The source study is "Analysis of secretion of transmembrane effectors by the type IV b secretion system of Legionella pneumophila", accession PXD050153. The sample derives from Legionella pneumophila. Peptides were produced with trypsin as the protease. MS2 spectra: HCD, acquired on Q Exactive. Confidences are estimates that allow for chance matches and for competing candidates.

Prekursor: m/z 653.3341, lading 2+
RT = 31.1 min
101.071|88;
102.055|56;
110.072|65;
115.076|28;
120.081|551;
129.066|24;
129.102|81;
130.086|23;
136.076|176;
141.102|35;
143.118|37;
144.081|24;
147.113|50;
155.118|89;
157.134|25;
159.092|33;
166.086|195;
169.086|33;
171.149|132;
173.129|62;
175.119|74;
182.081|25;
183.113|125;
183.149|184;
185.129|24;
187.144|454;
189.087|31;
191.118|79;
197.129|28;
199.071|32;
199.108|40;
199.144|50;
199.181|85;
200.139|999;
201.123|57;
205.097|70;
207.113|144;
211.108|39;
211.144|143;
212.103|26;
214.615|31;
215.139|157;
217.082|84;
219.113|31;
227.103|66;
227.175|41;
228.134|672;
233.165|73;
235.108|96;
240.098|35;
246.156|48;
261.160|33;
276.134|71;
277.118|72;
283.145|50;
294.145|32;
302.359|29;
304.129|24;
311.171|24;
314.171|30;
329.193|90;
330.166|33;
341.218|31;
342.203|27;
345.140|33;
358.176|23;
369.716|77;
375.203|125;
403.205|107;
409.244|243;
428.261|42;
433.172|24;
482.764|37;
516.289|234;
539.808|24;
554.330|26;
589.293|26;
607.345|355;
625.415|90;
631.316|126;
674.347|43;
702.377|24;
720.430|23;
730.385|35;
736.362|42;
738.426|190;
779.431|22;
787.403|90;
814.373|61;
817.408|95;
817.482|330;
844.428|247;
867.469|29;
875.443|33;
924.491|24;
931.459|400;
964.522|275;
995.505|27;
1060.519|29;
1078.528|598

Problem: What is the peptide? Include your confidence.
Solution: NIFSGGVDIGGNR
Probability correct: 0.99

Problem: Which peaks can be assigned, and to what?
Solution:
ion	m/z
a2	200.139
b2	228.134
y11	1078.528
imm(F)	120.081
y10	931.459
y9	844.428
y5	516.289
int(FS-CO)	207.113
y6	631.316
b3	375.203
y4	403.205
int(FS)	235.108
y8	787.403
y1	175.119
int(IF-CO)	233.165
b2-NH3	211.108
y7	730.385
int(IF)	261.160
y11-H2O	1060.519
b3-NH3	358.176

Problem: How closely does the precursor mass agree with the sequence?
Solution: The error is +4.8 ppm relative to the theoretical m/z of 653.3309.

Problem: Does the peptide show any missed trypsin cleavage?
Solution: The peptide contains none.